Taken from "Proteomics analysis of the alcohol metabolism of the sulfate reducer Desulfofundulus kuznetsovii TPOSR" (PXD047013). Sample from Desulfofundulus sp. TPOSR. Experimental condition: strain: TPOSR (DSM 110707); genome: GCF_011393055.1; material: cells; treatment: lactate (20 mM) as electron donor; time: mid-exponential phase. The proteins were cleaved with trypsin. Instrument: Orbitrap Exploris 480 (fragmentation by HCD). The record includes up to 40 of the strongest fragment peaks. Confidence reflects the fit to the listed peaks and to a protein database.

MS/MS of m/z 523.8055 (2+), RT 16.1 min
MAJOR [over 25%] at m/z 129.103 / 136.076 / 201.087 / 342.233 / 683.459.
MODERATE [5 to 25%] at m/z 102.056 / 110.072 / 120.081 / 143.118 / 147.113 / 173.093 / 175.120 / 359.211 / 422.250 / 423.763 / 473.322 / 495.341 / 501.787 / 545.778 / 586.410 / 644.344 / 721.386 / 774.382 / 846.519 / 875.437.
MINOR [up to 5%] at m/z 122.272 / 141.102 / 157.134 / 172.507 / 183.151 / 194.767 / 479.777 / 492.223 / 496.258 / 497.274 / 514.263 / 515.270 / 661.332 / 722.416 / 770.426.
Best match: AEYPLAVKR, 98%
Modified residues: none | Bonds covered: 5 of 8 | Neutral mass: 1045.596 Da | Order taken from the database: A1-E2, A6-K8
Fragment assignments:
mz,ion
683.459,y6
342.233,y6(2+)
136.076,Imm-Y
201.087,b2
423.763,y7(2+)
846.519,y7
586.410,y5
173.093,a2
473.322,y4
175.120,y1
102.056,Imm-E
479.777,y8-17(2+)